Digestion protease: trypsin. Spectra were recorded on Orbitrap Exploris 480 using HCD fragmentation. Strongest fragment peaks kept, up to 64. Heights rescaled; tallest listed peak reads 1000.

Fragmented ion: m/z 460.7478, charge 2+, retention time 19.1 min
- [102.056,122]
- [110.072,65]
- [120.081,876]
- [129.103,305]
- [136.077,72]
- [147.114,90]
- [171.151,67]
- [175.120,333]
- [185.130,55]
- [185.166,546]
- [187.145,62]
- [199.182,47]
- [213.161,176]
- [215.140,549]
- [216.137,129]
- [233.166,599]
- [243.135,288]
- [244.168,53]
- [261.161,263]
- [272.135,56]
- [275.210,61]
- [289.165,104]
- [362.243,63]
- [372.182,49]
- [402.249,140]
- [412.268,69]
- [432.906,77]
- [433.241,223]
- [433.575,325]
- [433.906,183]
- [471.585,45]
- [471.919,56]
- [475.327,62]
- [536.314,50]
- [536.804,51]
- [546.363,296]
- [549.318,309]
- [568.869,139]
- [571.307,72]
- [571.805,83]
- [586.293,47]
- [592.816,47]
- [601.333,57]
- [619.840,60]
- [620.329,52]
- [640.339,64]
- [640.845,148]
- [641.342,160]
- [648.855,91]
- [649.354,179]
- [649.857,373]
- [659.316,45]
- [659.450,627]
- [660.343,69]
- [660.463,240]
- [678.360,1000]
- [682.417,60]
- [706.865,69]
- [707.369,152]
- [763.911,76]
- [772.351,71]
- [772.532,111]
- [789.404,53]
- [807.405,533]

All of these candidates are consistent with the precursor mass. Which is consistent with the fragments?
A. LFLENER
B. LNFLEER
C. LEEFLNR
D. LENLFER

C. How many b and y ions does each candidate match? 4 for A, 2 for B, 8 for C and 4 for D.

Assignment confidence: firm
Peaks accounted for: 175.120 [y1]; 289.165 [y2]; 402.249 [y3]; 549.318 [y4]; 678.360 [y5]; 807.405 [y6]; 243.135 [b2]; 372.182 [b3]; 272.135 [y2-NH3]; 660.343 [y5-H2O]; 789.404 [y6-H2O]; 215.140 [a2]; 102.056 [E immonium]; 120.081 [F immonium]